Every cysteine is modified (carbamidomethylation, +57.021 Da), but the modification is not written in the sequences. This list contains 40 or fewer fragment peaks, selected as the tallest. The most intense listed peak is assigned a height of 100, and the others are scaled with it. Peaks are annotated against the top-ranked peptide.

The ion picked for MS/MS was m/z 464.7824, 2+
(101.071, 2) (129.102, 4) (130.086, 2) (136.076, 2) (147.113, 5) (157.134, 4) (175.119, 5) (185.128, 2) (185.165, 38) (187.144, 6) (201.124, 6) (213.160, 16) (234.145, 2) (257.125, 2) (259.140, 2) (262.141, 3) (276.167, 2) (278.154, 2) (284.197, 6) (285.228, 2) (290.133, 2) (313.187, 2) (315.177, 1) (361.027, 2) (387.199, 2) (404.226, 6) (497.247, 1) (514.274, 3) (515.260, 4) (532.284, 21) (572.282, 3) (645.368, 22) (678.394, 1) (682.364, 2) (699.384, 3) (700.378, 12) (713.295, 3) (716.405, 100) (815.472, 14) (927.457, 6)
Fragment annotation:
imm(Q): 101.071
int AL-CO: 157.134
y1: 175.119
int AL: 185.128
a2: 185.165
b2: 213.160
int QQ: 257.125
y2-NH3: 259.140
y2: 276.167
b3: 284.197
int ALQ: 313.187
y3-NH3: 387.199
y3: 404.226
y4-H2O: 514.274
y4-NH3: 515.260
y4: 532.284
y5: 645.368
y6-NH3: 699.384
y6: 716.405
y7: 815.472
What it could be:
1. LVALQQTR (99%)
PTMs: none
Elemental formula: C40H73N13O12
Calculated monoisotopic mass: 927.5502 Da
Precursor mass error: +0.1 ppm
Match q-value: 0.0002
Protein match: Cilia- and flagella-associated protein 157 (g.14598, A0A1B6G5B9)
Order taken from the database: none

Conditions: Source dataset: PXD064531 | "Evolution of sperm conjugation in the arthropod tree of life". Conditions of this sample: organism: Cuerna striata; material: spermatostyles (pooled from several males); extract: SDS-PAGE gel slice, in-gel tryptic digest; fraction: gel slice 2. The sample was digested using trypsin. Data acquired on Orbitrap Fusion Lumos.